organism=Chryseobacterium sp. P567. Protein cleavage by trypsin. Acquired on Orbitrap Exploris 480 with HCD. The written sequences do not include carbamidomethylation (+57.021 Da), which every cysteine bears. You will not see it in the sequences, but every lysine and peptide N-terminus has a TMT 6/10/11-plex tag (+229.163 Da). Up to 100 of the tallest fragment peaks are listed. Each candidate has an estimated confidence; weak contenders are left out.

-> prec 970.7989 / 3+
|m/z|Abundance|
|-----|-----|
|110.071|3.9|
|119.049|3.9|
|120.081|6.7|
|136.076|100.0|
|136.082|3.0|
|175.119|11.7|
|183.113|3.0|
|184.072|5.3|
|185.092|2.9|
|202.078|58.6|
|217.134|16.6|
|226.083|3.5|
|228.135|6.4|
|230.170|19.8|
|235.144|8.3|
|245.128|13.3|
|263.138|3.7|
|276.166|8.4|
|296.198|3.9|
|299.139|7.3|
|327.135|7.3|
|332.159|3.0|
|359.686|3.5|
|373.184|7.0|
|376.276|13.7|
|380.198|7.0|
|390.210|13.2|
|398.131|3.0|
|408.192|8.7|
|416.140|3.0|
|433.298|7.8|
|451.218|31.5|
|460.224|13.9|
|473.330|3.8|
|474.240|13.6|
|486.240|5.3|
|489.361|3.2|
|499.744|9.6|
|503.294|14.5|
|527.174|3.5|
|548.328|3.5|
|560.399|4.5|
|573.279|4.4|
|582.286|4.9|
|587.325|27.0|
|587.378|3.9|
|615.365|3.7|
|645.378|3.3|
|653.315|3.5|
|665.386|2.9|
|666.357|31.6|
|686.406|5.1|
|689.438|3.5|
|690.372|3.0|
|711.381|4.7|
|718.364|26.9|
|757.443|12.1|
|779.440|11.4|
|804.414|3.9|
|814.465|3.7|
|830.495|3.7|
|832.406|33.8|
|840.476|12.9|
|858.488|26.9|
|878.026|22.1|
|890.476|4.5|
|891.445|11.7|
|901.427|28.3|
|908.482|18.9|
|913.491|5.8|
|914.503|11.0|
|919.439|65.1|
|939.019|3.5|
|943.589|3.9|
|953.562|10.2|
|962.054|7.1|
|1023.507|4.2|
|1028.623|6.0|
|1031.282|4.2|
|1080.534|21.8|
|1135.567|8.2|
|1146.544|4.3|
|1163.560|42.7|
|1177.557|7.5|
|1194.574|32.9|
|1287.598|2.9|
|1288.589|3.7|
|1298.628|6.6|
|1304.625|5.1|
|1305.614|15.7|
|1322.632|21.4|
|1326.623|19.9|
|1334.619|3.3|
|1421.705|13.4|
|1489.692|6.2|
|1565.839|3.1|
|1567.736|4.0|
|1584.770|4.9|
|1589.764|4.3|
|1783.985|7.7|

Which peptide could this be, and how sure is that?
EDIMNSPFYYVQNGDEIYLNTR (0.99)

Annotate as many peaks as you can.
y1 +R 175.119, y2 +T 276.166, y3 +N 390.210, y4 +L 503.294, y5 +Y 666.357, y6 +I 779.440, y7 +E 908.482, y8 +D 1023.507, y9 +G 1080.534, y10 +N 1194.574, y11 +Q 1322.632, y12 +V 1421.705, y13 +Y 1584.770, b2 +ED 474.240, b3 +I 587.325, b4 +M 718.364, b5 +N 832.406, b6 +S 919.439, b8 +PF 1163.560, b9 +Y 1326.623, b10 +Y 1489.692, y3-17 373.184, y7-18 890.476, y10-17 1177.557, y11-18 1304.625, y11-17 1305.614, y13-17 1567.736, b6-18 901.427, b8-17 1146.544, a4 690.372, a5 804.414, a6 891.445, a8 1135.567, a9 1298.628, SP internal 185.092, PF-28 internal 217.134, VQ internal 228.135, YV-28 internal 235.144, PF internal 245.128, YV internal 263.138, YY-28 internal 299.139, YY internal 327.135, SPF internal 332.159, PFY internal 408.192, NGDE internal 416.140, immonium F 120.081, immonium Y 136.076, cleaved tag 230.170

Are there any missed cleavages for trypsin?
No.